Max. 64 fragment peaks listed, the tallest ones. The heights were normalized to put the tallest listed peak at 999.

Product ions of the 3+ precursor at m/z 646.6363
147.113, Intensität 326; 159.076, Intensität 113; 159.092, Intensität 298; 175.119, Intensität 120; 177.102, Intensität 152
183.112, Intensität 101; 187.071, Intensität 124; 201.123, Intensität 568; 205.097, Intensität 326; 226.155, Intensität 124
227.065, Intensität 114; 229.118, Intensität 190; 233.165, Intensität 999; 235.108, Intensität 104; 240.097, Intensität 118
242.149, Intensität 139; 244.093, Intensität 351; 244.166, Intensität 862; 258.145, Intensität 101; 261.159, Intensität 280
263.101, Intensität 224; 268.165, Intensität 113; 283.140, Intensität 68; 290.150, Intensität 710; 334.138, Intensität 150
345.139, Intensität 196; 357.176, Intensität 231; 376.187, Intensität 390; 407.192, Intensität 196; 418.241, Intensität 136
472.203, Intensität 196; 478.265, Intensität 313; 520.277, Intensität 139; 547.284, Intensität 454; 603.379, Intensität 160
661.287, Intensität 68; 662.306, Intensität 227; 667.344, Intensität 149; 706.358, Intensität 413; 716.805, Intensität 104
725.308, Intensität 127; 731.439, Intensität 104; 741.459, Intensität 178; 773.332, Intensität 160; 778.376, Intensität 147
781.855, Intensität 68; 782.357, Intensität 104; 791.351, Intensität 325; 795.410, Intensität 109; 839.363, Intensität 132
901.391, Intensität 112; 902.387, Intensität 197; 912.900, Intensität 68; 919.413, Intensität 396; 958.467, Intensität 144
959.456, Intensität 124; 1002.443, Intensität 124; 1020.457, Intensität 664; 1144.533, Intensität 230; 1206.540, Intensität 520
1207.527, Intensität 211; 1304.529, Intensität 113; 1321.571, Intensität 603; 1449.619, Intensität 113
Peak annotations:
m/z 147.113: y1+ +K
m/z 418.241: y3+ +RD
m/z 547.284: y4+ +E
m/z 662.306: y5+ +D
m/z 791.351: y6+ +E
m/z 919.413: y7+ +Q
m/z 1020.457: y8+ +T
m/z 1206.540: y9+ +W
m/z 1321.571: y10+ +D
m/z 661.287: y10++
m/z 1449.619: y11+ +Q
m/z 725.308: y11++
m/z 781.855: y12++ +L
m/z 839.363: y13++ +D
m/z 912.900: y14++ +F
m/z 261.159: b2+ +IF
m/z 376.187: b3+ +D
m/z 773.332: y6-H2O+
m/z 902.387: y7-NH3+
m/z 1304.529: y10-NH3+
m/z 716.805: y11-NH3++
m/z 901.391: b7-NH3+
m/z 1002.443: b8-NH3+
m/z 233.165: a2+
m/z 201.123: internal DL-CO
m/z 229.118: internal DL
m/z 235.108: internal FD-CO
m/z 242.149: internal LQ
m/z 244.093: internal QD
m/z 263.101: internal FD
m/z 357.176: internal DLQ
m/z 472.203: internal DLQD
m/z 159.092: immonium W
m/z 782.357: y12++ isotope
Best candidate: IFDLQDWTQEDERDK
ID confidence: 99%
Elemental formula: C84H124N22O31
Calculated monoisotopic mass: 1936.8803 Da
Mass error: +3.5 ppm
Cleavages seen: 13 of 14
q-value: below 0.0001
Protein match: Succinate--CoA ligase [ADP-forming] subunit beta, mitochondrial (SUCLA2, Q9P2R7)
Location: 288-302
Protein's organism: Homo sapiens
Observed mass: 1936.887 Da

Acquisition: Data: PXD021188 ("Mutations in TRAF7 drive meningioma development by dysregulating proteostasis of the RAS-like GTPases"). Organism of origin: Homo sapiens. Sample conditions: material: primary meningeal cells; extract: tryptic digest, total proteome. Enzyme used for proteolysis: trypsin. The instrument was Q Exactive HF.